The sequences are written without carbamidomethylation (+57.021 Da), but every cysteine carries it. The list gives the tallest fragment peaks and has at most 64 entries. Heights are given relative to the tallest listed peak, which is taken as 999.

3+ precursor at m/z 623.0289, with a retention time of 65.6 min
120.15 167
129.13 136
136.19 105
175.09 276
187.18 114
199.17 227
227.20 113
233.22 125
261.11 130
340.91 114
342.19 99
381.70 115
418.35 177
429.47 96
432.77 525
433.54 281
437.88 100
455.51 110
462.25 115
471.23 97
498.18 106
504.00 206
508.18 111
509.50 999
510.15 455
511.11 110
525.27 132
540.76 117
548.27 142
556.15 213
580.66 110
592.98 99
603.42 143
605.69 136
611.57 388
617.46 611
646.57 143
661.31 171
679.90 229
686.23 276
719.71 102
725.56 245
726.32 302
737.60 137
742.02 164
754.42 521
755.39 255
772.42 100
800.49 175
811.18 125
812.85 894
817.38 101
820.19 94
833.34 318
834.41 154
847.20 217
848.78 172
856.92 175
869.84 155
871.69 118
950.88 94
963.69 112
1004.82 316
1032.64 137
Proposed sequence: LIDRPIRPLFVEGWR
ID confidence: firm, 99%
Chemical formula: C88H139N25O20; Precursor error: +1.1 ppm; Bond coverage: 9 of 14; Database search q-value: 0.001; Organism: Methylorubrum extorquens; Measured neutral mass: 1866.065 Da
What each peak is: 120.15 -> immonium F; 175.09 -> y1; 199.17 -> a2; 227.20 -> b2; 342.19 -> b3; 418.35 -> y3; 432.77 -> b7 2+; 498.18 -> b4; 509.50 -> y12 3+; 580.66 -> y9 2+; 611.57 -> b10 2+; 617.46 -> parent-H2O 3+; 725.56 -> b12 2+; 754.42 -> b13 2+; 847.20 -> b14 2+

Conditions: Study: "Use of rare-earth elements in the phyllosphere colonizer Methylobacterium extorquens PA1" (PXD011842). Sample origin: Methylorubrum extorquens PA1. Sample conditions: strain: PA1; material: bacterial cells. The protease here was trypsin. MS2 spectra: HCD, acquired on Orbitrap Fusion. MS2 resolution: low (0.5 m/z tolerance).